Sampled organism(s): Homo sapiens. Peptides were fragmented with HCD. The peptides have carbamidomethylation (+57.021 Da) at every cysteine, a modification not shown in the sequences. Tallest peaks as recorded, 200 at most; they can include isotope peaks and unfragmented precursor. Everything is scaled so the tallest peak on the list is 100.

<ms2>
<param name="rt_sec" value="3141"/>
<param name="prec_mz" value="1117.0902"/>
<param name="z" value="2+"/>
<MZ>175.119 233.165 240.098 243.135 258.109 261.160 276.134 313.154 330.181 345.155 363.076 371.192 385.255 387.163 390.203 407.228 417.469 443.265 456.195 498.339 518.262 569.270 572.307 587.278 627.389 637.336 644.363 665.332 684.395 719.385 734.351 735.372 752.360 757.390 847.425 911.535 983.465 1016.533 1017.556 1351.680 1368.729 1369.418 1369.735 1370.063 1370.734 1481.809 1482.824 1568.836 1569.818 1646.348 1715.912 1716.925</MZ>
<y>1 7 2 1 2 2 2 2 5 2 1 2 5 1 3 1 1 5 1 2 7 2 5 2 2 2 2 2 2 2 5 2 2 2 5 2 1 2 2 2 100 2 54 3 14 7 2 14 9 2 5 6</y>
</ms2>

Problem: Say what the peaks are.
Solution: y(1)+ +R = 175.119, y(3)+ +PL = 385.255, y(4)+ +L = 498.339, y(5)+ +E = 627.389, y(6)+ +G = 684.395, y(8)+ +LN = 911.535, y(12)+ = 1368.729, y(13)+ +I = 1481.809, y(14)+ +S = 1568.836, y(15)+ +F = 1715.912, b(2)+ +FL = 261.160, b(3)+ +E = 390.203, b(4)+ +Q = 518.262, b(5)+ +F = 665.332, b(6)+ +S = 752.360, y(12)-NH3+ = 1351.680, b(6)-H2O+ = 734.351, b(7)-H2O+ = 847.425, a(2)+ = 233.165, a(5)+ = 637.336, EQ-H2O internal = 240.098, LE internal = 243.135, EQ internal = 258.109, QF internal = 276.134, LEQ internal = 371.192, y(12)+ M+1 = 1369.735, y(12)+ M+2 = 1370.734, y(13)+ M+1 = 1482.824, y(15)+ M+1 = 1716.925

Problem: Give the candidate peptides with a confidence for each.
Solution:
1. FLEQFSIPTCVLNGELPLR (prob. 99%)